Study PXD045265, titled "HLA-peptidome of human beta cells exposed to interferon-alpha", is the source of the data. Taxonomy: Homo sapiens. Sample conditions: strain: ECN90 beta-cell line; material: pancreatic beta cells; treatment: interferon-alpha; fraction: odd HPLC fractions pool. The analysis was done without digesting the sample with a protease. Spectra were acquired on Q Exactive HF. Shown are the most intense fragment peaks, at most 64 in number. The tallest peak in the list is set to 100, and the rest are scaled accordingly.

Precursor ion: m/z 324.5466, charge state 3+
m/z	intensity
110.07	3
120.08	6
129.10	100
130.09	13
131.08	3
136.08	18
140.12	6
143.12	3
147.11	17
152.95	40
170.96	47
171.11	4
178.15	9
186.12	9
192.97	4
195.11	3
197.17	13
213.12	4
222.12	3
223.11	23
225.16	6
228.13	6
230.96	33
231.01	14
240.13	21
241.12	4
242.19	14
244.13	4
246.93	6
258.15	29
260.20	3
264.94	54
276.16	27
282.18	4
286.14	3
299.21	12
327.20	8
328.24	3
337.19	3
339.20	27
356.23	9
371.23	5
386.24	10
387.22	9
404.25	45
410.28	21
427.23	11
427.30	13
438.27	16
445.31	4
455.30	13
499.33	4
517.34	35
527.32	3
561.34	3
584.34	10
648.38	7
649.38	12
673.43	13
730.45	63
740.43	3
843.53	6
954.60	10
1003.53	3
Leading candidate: KLGGVIKEK (prob. 0.99)
Monoisotopic mass: 970.6175 Da
Precursor mass error: +0.5 ppm
Share of listed intensity explained: 54%
Backbone bonds with an ion: 8 of 8
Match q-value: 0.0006
Protein match: Nucleolar protein 58 (NOP58, Q9Y2X3)
Residues: 93-101
Species: Homo sapiens
Measured neutral mass: 970.618 Da
Order not shown by the fragments: none
Assignments: y1-H2O (129.10), y1-NH3 (130.09), y1 (147.11), b2-NH3 (225.16), internal LGG (228.13), b2 (242.19), y2-H2O (258.15), y2 (276.16), b3-NH3 (282.18), b3 (299.21), internal LGGV (327.20), a4 (328.24), b4-NH3 (339.20), b4 (356.23), internal IKE (371.23), y3-H2O (386.24), y3-NH3 (387.22), y3 (404.25), a5 (427.30), b5-NH3 (438.27), b5 (455.30), y4-H2O (499.33), y4 (517.34), y6 (673.43), y7 (730.45), y8 (843.53)